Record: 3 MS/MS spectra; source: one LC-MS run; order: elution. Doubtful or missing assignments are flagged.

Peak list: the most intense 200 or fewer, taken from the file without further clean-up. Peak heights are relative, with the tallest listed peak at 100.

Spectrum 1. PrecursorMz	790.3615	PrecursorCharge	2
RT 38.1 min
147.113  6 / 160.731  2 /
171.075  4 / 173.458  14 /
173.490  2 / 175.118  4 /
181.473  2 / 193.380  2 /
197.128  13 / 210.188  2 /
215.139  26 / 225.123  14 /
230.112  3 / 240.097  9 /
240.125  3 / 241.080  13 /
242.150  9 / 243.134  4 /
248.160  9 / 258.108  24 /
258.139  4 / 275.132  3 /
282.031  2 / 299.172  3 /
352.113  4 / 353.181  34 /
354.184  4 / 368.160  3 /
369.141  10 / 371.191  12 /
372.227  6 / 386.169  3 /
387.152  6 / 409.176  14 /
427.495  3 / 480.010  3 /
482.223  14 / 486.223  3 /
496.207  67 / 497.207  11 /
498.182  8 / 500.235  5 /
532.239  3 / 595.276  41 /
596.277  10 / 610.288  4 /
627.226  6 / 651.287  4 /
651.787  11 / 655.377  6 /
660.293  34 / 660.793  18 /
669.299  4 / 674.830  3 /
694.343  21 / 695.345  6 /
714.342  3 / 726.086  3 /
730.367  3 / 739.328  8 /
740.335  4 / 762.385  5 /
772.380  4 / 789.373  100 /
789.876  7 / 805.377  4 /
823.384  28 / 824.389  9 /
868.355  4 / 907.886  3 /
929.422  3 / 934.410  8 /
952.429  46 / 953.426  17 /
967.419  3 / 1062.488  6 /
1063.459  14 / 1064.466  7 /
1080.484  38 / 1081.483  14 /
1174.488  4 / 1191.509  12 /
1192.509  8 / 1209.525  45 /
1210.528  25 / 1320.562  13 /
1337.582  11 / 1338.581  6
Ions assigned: [(147.113, "y(1)+"), (215.139, "a(2)+"), (225.123, "b(2)-H2O+"), (230.112, "int QE-CO"), (240.097, "int QE-H2O"), (242.150, "int LQ"), (243.134, "b(2)+"), (248.160, "y(2)+"), (258.108, "int QE"), (353.181, "b(3)-H2O+"), (354.184, "b(3)-H2O+ isotope"), (368.160, "int QEQ-H2O"), (369.141, "int EQE-H2O"), (371.191, "b(3)+"), (386.169, "int QEQ"), (387.152, "int EQE"), (409.176, "y(3)+"), (482.223, "b(4)-H2O+"), (486.223, "int QEEV"), (496.207, "y(4)+"), (497.207, "y(4)+ isotope"), (500.235, "b(4)+"), (532.239, "y(9)-NH3++"), (595.276, "y(5)+"), (596.277, "y(5)+ isotope"), (610.288, "b(5)-H2O+"), (660.293, "y(11)-H2O++"), (660.793, "y(11)-H2O++ isotope"), (669.299, "y(11)++"), (694.343, "y(6)+"), (695.345, "y(6)+ isotope"), (739.328, "b(6)-H2O+"), (740.335, "b(6)-H2O+ isotope"), (805.377, "y(7)-H2O+"), (823.384, "y(7)+"), (824.389, "y(7)+ isotope"), (934.410, "y(8)-H2O+"), (952.429, "y(8)+"), (953.426, "y(8)+ isotope"), (1062.488, "y(9)-H2O+"), (1063.459, "y(9)-NH3+"), (1064.466, "y(9)-NH3+ isotope"), (1080.484, "y(9)+"), (1081.483, "y(9)+ isotope"), (1191.509, "y(10)-H2O+"), (1192.509, "y(10)-H2O+ isotope"), (1209.525, "y(10)+"), (1210.528, "y(10)+ isotope"), (1320.562, "y(11)-NH3+"), (1337.582, "y(11)+"), (1338.581, "y(11)+ isotope")]
Match: ELQEQEEVVSC[+58.0055]TK
Assignment confidence: high, 90%
Also possible: -
Protein: Early endosome antigen 1 (Eea1, Q8BL66) | Observed mass: 1578.708 Da

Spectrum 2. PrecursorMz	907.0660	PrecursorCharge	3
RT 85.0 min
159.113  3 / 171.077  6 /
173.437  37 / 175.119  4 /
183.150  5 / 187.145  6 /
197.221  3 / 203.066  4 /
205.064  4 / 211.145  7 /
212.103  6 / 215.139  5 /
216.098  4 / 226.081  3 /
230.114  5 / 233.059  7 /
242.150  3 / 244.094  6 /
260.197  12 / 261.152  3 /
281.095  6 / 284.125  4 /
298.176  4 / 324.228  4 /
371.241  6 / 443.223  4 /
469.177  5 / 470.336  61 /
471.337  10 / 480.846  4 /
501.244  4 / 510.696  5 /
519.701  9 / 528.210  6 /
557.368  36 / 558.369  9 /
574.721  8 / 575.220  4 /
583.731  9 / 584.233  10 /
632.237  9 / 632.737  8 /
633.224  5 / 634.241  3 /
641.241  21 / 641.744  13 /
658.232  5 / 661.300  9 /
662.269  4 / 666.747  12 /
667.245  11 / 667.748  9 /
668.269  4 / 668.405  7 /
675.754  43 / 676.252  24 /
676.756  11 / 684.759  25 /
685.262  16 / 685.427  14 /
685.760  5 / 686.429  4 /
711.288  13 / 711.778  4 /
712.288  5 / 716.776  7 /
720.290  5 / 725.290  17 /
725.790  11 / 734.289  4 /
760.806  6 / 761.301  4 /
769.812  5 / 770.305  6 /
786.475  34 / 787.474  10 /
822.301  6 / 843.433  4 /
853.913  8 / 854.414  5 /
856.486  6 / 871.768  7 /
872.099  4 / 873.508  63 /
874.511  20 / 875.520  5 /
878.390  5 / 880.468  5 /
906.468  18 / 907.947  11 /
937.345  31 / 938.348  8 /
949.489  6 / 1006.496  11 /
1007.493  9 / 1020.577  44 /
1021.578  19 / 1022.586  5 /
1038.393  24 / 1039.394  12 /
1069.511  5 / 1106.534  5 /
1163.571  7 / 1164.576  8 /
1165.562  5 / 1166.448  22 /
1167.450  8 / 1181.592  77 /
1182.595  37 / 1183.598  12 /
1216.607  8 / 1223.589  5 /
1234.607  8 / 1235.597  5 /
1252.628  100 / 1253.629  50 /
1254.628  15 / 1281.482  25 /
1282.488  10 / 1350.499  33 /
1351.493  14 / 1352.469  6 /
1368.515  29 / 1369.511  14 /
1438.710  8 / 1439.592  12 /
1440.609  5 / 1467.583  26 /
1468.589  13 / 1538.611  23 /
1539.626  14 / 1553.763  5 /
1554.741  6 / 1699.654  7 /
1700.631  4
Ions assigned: [(183.150, "int PL-CO"), (187.145, "y(3)++"), (203.066, "int DS"), (205.064, "int AC[+58.0055]-CO"), (211.145, "int PL"), (212.103, "int TQ-H2O"), (215.139, "b(2)+"), (216.098, "int QS"), (230.114, "int TQ"), (233.059, "int AC[+58.0055]"), (244.094, "int QD"), (260.197, "y(2)+"), (298.176, "int SPL"), (324.228, "int PLL"), (371.241, "b(3)+"), (469.177, "b(7)++"), (470.336, "y(4)+"), (471.337, "y(4)+ isotope"), (510.696, "b(8)-H2O++"), (519.701, "b(8)++"), (557.368, "y(5)+"), (558.369, "y(5)+ isotope"), (574.721, "b(9)-H2O++"), (575.220, "b(9)-H2O++ isotope"), (583.731, "b(9)++"), (584.233, "b(9)++ isotope"), (632.237, "b(10)-H2O++"), (632.737, "b(10)-H2O++ isotope"), (641.241, "b(10)++"), (641.744, "b(10)++ isotope"), (661.300, "b(5)+"), (668.405, "y(6)-NH3+"), (675.754, "b(11)-H2O++"), (676.252, "b(11)-H2O++ isotope"), (676.756, "b(11)-H2O++ 2nd isotope"), (684.759, "b(11)++"), (685.262, "b(11)++ isotope"), (685.427, "y(6)+"), (685.760, "b(11)++ 2nd isotope"), (686.429, "y(6)+ isotope"), (725.290, "b(12)-H2O++"), (725.790, "b(12)-H2O++ isotope"), (734.289, "b(12)++"), (760.806, "b(13)-H2O++"), (761.301, "b(13)-H2O++ isotope"), (769.812, "b(13)++"), (770.305, "b(13)++ isotope"), (786.475, "y(7)+"), (787.474, "y(7)+ isotope"), (856.486, "y(8)-NH3+"), (873.508, "y(8)+"), (874.511, "y(8)+ isotope"), (875.520, "y(8)+ 2nd isotope"), (937.345, "b(7)+"), (938.348, "b(7)+ isotope"), (1020.577, "y(9)+"), (1021.578, "y(9)+ isotope"), (1022.586, "y(9)+ 2nd isotope"), (1038.393, "b(8)+"), (1039.394, "b(8)+ isotope"), (1163.571, "y(10)-H2O+"), (1164.576, "y(10)-NH3+"), (1165.562, "y(10)-NH3+ isotope"), (1166.448, "b(9)+"), (1167.450, "b(9)+ isotope"), (1181.592, "y(10)+"), (1182.595, "y(10)+ isotope"), (1183.598, "y(10)+ 2nd isotope"), (1234.607, "y(11)-H2O+"), (1235.597, "y(11)-H2O+ isotope"), (1252.628, "y(11)+"), (1253.629, "y(11)+ isotope"), (1254.628, "y(11)+ 2nd isotope"), (1281.482, "b(10)+"), (1282.488, "b(10)+ isotope"), (1350.499, "b(11)-H2O+"), (1351.493, "b(11)-H2O+ isotope"), (1368.515, "b(11)+"), (1369.511, "b(11)+ isotope"), (1438.710, "y(13)+"), (1439.592, "a(12)+"), (1440.609, "a(12)+ isotope"), (1467.583, "b(12)+"), (1468.589, "b(12)+ isotope"), (1538.611, "b(13)+"), (1539.626, "b(13)+ isotope"), (1553.763, "y(14)+"), (1554.741, "y(14)+ isotope"), (1699.654, "b(14)+"), (1700.631, "b(14)+ isotope")]
Match: TLREC[+58.0055]C[+58.0055]DTQDSVAC[+58.0055]FSTQSPLLK
Assignment confidence: high, 90%
Also possible: -
Protein: Vitamin D-binding protein (Gc, P21614) | Observed mass: 2718.176 Da

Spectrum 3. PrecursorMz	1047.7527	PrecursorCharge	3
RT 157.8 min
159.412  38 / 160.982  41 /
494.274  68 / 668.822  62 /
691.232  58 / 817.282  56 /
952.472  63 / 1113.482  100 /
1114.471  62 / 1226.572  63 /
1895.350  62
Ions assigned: [(494.274, "y(4)+"), (668.822, "y(11)-H2O++"), (817.282, "b(8)+"), (952.472, "y(8)+"), (1113.482, "y(9)+"), (1114.471, "y(18)++"), (1226.572, "y(10)+")]
Match: GDNPQGC[+58.0055]SPC[+58.0055]FC[+58.0055]FGLSQLC[+58.0055]SELEGYVR
Assignment confidence: low, 60%
Also possible: -
Observed mass: 3140.236 Da

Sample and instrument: Source organism: Mus musculus. Conditions of this sample: material: placental extracellular vesicles; time: embryonic day 10.5; extract: size exclusion chromatography EVs, gel band. The digestion used trypsin. What were the spectra measured on? Orbitrap Fusion.